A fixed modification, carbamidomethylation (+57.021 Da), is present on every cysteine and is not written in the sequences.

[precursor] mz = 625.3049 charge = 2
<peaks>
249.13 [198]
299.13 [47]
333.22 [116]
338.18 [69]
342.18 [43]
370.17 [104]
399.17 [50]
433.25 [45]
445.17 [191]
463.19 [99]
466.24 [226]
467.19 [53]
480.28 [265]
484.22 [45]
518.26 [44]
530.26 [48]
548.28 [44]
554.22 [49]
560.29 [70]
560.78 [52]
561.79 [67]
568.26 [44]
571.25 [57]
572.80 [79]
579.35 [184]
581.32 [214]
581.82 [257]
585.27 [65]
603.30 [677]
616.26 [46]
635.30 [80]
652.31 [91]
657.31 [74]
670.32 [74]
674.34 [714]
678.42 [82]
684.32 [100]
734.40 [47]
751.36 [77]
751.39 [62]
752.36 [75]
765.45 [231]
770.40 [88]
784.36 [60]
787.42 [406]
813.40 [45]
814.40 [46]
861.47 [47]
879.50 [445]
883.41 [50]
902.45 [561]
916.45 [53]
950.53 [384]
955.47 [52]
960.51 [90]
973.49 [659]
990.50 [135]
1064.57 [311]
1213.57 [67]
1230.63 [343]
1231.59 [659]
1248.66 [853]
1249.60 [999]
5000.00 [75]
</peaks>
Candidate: EFADIAHQYR
Certainty: very strong
Theoretical neutral mass: 1248.5887 Da
Error: +5.2 ppm
Matched intensity: 44%
Backbone bonds with an ion: 8 of 9
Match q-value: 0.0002
Neutral mass: 1248.595 Da
Fragment ions:
y2: 338.18
y3: 466.24
y4: 603.30
y5: 674.34
y6: 787.42
y7: 902.45
y8: 973.49
y9++: 560.78
b4: 463.19
b7: 784.36
y5-NH3: 657.31
y6-NH3: 770.40
y8-H2O: 955.47
b4-H2O: 445.17
a2: 249.13
prec: 1249.60
Likely interfering peptide: SPNANSVVFVSK, 2+, precursor 624.83. Ions: y3 333.22, b4 370.17, y4 480.28, b5 484.22, b6 571.25, y5 579.35, b7 670.32, y6 678.42, y7 765.45, y8 879.50, b9 916.45, y9 950.53, y10 1064.57

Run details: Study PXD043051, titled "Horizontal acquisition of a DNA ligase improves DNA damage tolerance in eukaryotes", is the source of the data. Source organism: Adineta vaga. Soluble protein extraction by Dounce lysis, dialysis, FASP tryptic digestion, nanoUHPLC (C18 25 cm) on timsTOF Pro (Bruker) nanoLC-MS/MS. Sample conditions: material: whole animal soluble protein extract. For digestion, trypsin was used. What were the spectra measured on? timsTOF Pro.